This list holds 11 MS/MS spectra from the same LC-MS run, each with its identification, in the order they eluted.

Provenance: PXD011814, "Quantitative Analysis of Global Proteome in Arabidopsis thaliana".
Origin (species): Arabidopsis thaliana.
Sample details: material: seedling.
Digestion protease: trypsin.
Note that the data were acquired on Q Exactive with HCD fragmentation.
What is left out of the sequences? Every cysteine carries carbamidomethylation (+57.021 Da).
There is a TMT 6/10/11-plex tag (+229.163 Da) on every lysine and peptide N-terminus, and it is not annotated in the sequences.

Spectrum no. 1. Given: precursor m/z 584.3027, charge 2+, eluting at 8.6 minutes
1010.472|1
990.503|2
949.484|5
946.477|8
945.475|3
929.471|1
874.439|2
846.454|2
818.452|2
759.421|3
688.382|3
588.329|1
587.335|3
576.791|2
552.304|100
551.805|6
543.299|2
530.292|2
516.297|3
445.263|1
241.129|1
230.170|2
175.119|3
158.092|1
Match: GSAAATASM[Oxidation]R
Confidence: probable
Residues whose order the peaks leave open: G1-A3
Peak identities: {"158.092": "y1-NH3", "175.119": "y1", "230.170": "tag ion", "445.263": "b3", "516.297": "b4", "552.304": "p-CH4SO^2", "587.335": "b5", "688.382": "b6", "759.421": "b7", "818.452": "a8", "846.454": "b8"}

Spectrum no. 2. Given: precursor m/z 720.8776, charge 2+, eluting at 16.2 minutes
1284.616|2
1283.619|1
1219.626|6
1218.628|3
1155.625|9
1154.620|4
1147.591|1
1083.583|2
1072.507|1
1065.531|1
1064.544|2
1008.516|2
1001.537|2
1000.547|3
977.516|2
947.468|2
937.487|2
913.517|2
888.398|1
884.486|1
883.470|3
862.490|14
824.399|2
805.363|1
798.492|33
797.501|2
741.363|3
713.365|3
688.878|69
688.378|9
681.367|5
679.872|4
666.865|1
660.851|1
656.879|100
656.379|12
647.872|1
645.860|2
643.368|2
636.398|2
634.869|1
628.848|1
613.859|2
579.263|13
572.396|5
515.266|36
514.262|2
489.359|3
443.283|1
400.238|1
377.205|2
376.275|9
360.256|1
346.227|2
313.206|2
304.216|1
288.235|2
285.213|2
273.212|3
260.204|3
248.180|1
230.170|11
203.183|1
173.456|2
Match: M[Oxidation]SDPEM[Oxidation]IK
Confidence: probable
Residues whose order the peaks leave open: P4-E5
Peak identities: {"230.170": "tag ion", "376.275": "y1", "377.205": "b1", "400.238": "b2-CH4SO", "489.359": "y2", "515.266": "b3-CH4SO", "572.396": "y3-CH4SO", "579.263": "b3", "636.398": "y3", "688.878": "p-CH4SO^2", "741.363": "b5-CH4SO", "798.492": "y5-CH4SO", "805.363": "b5", "862.490": "y5", "888.398": "b6-CH4SO", "913.517": "y6-CH4SO", "977.516": "y6", "1000.547": "y7-CH4SO", "1064.544": "y7"}

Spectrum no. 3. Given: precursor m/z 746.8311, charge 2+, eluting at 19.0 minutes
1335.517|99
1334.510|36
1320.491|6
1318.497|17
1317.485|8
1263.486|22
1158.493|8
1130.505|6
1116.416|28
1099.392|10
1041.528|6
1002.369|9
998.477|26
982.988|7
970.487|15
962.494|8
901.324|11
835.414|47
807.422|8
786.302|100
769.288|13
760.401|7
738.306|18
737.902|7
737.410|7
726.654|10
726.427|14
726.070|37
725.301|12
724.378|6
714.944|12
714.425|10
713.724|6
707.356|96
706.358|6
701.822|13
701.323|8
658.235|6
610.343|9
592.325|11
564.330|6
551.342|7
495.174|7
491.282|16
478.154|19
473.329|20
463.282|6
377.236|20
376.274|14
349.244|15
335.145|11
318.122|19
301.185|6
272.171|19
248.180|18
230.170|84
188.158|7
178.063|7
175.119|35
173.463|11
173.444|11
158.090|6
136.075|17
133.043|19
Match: FNTDQYCCR
Confidence: secure
Residues whose order the peaks leave open: none
Peak identities: {"133.043": "imm(C(cam))", "136.075": "imm(Y)", "158.090": "y1-NH3", "175.119": "y1", "230.170": "tag ion", "318.122": "y2-NH3", "335.145": "y2", "349.244": "a1", "377.236": "b1", "463.282": "a2", "478.154": "y3-NH3", "491.282": "b2", "495.174": "y3", "564.330": "a3", "592.325": "b3", "658.235": "y4", "707.356": "b4", "738.306": "p-NH3^2", "769.288": "y5-NH3", "786.302": "y5", "835.414": "b5", "901.324": "y6", "998.477": "b6", "1002.369": "y7", "1099.392": "y8-NH3", "1116.416": "y8", "1130.505": "a7", "1158.493": "b7"}

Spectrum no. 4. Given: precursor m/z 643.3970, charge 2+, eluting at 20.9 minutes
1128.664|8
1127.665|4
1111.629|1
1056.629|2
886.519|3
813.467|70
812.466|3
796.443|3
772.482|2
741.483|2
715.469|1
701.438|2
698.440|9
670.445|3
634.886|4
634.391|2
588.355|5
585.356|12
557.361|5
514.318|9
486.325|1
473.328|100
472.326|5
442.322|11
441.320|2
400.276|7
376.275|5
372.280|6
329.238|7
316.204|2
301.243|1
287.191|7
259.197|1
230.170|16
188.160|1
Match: GINAIDPK
Confidence: secure
Residues whose order the peaks leave open: none
Peak identities: {"230.170": "tag ion", "259.197": "a1", "287.191": "b1", "372.280": "a2", "376.275": "y1", "400.276": "b2", "473.328": "y2", "486.325": "a3", "514.318": "b3", "557.361": "a4", "585.356": "b4", "588.355": "y3", "634.391": "p-H2O^2", "634.886": "p-NH3^2", "670.445": "a5", "698.440": "b5", "701.438": "y4", "772.482": "y5", "796.443": "b6-NH3", "813.467": "b6", "886.519": "y6"}

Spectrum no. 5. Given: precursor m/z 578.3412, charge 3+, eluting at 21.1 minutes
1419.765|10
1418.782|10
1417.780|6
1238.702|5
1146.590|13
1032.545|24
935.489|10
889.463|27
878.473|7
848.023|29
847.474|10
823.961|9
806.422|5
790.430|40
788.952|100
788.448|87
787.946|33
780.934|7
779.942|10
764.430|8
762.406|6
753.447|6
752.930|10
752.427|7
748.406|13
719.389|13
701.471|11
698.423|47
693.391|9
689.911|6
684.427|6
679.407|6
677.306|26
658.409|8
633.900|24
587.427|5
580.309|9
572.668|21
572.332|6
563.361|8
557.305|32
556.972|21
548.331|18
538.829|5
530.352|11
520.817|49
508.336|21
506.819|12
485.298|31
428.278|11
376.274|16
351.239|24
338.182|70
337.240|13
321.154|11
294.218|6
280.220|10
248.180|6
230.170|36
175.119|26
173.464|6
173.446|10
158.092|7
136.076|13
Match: KNPGNALLEYR
Confidence: secure
Residues whose order the peaks leave open: none
Peak identities: {"136.076": "imm(Y)", "158.092": "y1-NH3", "175.119": "y1", "230.170": "tag ion", "294.218": "b1^2", "321.154": "y2-NH3", "338.182": "y2", "351.239": "b2^2", "428.278": "b4^2", "485.298": "b5^2", "520.817": "b6^2", "572.668": "p-NH3^3", "580.309": "y4", "587.427": "b1", "633.900": "b8^2", "689.911": "b9-NH3^2", "693.391": "y5", "698.423": "b9^2", "701.471": "b2", "764.430": "y6", "878.473": "y7", "935.489": "y8", "1032.545": "y9", "1146.590": "y10"}

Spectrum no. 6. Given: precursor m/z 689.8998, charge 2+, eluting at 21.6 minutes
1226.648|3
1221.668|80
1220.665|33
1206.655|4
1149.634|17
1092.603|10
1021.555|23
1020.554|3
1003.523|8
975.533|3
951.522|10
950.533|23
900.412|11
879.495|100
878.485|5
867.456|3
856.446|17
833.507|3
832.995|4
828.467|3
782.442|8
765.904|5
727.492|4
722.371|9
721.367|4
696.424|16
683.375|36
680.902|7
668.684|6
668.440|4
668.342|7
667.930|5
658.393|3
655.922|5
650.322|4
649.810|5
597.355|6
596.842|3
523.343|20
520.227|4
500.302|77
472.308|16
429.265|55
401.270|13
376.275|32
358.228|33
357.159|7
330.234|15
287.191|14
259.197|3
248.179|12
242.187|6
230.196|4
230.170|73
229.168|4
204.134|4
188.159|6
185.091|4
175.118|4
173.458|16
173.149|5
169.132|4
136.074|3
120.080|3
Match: GAAAPVCFK
Confidence: secure
Residues whose order the peaks leave open: none
Peak identities: {"120.080": "imm(F)", "230.170": "tag ion", "259.197": "a1", "287.191": "b1", "330.234": "a2", "357.159": "int PVC", "358.228": "b2", "376.275": "y1", "401.270": "a3", "429.265": "b3", "472.308": "a4", "500.302": "b4", "523.343": "y2", "597.355": "b5", "683.375": "y3", "696.424": "b6", "782.442": "y4", "856.446": "b7", "879.495": "y5", "950.533": "y6", "975.533": "a8", "1003.523": "b8", "1092.603": "y8"}

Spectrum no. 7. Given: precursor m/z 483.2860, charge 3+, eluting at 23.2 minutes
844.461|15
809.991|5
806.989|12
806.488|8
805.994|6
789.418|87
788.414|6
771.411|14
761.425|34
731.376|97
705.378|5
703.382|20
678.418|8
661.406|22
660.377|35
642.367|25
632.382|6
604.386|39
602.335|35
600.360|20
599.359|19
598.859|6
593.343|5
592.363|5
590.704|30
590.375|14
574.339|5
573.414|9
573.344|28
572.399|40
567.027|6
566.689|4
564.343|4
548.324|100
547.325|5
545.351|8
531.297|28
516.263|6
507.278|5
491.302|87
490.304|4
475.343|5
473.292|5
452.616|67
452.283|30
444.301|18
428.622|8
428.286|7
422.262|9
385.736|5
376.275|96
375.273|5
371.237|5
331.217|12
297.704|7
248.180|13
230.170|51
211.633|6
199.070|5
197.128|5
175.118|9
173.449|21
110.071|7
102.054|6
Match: ATEAEILDK
Confidence: secure
Residues whose order the peaks leave open: A1-E3
Peak identities: {"102.054": "imm(E)", "230.170": "tag ion", "376.275": "y1", "473.292": "y2-H2O", "491.302": "y2", "531.297": "b3", "574.339": "a4", "602.335": "b4", "604.386": "y3", "703.382": "a5", "731.376": "b5", "844.461": "b6"}

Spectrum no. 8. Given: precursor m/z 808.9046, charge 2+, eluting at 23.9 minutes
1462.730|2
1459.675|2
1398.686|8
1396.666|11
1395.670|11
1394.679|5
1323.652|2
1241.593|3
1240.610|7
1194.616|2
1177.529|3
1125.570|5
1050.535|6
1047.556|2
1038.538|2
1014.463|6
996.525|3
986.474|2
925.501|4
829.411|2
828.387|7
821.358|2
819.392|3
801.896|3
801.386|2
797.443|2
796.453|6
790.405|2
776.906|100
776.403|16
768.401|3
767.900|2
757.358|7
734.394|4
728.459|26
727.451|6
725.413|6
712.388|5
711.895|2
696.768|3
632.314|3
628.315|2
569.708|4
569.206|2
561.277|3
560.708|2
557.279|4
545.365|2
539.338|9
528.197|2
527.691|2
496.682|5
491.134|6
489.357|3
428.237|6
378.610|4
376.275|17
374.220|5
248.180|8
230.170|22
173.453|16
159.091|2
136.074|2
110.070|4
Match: M[Oxidation]DEAEAWYK
Confidence: probable
Residues whose order the peaks leave open: none
Peak identities: {"136.074": "imm(Y)", "159.091": "imm(W)", "230.170": "tag ion", "376.275": "y1", "428.237": "b2-CH4SO", "539.338": "y2", "557.279": "b3-CH4SO", "628.315": "b4-CH4SO", "725.413": "y3", "757.358": "b5-CH4SO", "776.906": "p-CH4SO^2", "796.453": "y4", "821.358": "b5", "828.387": "b6-CH4SO", "925.501": "y5", "996.525": "y6", "1125.570": "y7", "1177.529": "b8-CH4SO", "1240.610": "y8"}

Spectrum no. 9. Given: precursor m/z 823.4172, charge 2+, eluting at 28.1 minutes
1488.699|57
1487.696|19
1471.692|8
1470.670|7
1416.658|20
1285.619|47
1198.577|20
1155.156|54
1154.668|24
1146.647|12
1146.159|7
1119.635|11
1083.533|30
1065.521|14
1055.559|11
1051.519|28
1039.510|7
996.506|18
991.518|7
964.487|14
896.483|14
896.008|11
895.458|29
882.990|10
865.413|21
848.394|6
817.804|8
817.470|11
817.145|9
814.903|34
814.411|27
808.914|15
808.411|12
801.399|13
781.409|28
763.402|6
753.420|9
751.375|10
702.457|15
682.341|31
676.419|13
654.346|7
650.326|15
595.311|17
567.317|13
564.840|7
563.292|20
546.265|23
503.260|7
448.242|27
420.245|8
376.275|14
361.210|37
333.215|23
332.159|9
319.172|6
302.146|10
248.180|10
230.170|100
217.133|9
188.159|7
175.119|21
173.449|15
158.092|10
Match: MSFSVNTSPFSGR
Confidence: secure
Residues whose order the peaks leave open: P9-F10, S11-G12
Peak identities: {"158.092": "y1-NH3", "175.119": "y1", "230.170": "tag ion", "302.146": "y3-NH3", "319.172": "y3", "332.159": "int SPF", "333.215": "a1", "361.210": "b1", "420.245": "a2", "448.242": "b2", "546.265": "y5-NH3", "563.292": "y5", "567.317": "a3", "595.311": "b3", "650.326": "y6", "654.346": "a4", "682.341": "b4", "751.375": "y7", "753.420": "a5", "763.402": "b5-H2O", "781.409": "b5", "814.411": "p-H2O^2", "814.903": "p-NH3^2", "848.394": "y8-NH3", "865.413": "y8", "895.458": "b6", "964.487": "y9", "996.506": "b7", "1051.519": "y10", "1065.521": "b8-H2O", "1083.533": "b8", "1198.577": "y11", "1285.619": "y12", "1471.692": "b12"}

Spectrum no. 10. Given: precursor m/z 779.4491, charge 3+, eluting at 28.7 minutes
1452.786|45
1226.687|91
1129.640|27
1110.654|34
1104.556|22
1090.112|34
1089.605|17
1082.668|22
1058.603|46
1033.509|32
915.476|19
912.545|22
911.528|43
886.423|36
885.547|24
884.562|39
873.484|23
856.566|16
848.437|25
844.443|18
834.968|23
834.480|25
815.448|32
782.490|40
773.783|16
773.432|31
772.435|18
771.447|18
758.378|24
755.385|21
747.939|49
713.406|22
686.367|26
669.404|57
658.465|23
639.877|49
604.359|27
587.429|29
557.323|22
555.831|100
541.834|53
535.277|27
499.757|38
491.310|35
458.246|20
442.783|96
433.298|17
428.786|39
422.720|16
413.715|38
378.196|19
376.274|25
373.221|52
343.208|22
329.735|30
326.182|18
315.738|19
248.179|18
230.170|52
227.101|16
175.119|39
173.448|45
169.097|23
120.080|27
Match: KAPEPEPAFEILVNPAR
Confidence: secure
Residues whose order the peaks leave open: P3-E4, L12-N14, P15-A16
Peak identities: {"120.080": "imm(F)", "169.097": "int AP", "175.119": "y1", "227.101": "int PE", "230.170": "tag ion", "326.182": "y3-NH3", "329.735": "b2^2", "343.208": "y3", "442.783": "b4^2", "491.310": "b5^2", "555.831": "b6^2", "587.429": "b1", "604.359": "b7^2", "639.877": "b8^2", "658.465": "b2", "669.404": "y6", "713.406": "b9^2", "773.783": "p-NH3^3", "782.490": "y7", "834.480": "b11^2", "856.566": "a4", "884.562": "b4", "911.528": "y8", "1058.603": "y9", "1110.654": "b6", "1129.640": "y10", "1226.687": "y11", "1452.786": "y13"}

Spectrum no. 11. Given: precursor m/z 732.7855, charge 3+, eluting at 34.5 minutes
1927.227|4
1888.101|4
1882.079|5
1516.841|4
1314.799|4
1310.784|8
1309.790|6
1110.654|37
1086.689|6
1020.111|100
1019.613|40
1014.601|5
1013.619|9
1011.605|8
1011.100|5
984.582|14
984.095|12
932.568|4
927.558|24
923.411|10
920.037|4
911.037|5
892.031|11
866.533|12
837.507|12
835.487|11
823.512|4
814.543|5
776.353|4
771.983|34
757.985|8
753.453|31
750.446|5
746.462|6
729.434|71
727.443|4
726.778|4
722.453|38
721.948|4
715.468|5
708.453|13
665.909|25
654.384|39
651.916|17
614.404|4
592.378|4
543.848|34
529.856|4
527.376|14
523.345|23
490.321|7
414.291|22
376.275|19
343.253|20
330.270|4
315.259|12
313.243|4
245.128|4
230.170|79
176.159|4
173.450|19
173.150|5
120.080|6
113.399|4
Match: LALSDKPFLVMFK
Confidence: secure
Residues whose order the peaks leave open: none
Peak identities: {"120.080": "imm(F)", "230.170": "tag ion", "245.128": "int PF", "315.259": "a1", "343.253": "b1", "376.275": "y1", "414.291": "b2", "523.345": "y2", "527.376": "b3", "543.848": "b6^2", "592.378": "b7^2", "614.404": "b4", "654.384": "y3", "665.909": "b8^2", "715.468": "int KPFL", "722.453": "b9^2", "726.778": "p-H2O^3", "729.434": "b5", "753.453": "y4", "771.983": "b10^2", "835.487": "y10^2", "837.507": "b11^2", "866.533": "y5", "892.031": "y11^2", "911.037": "b12^2", "927.558": "y12^2", "1013.619": "y6", "1086.689": "b6", "1110.654": "y7"}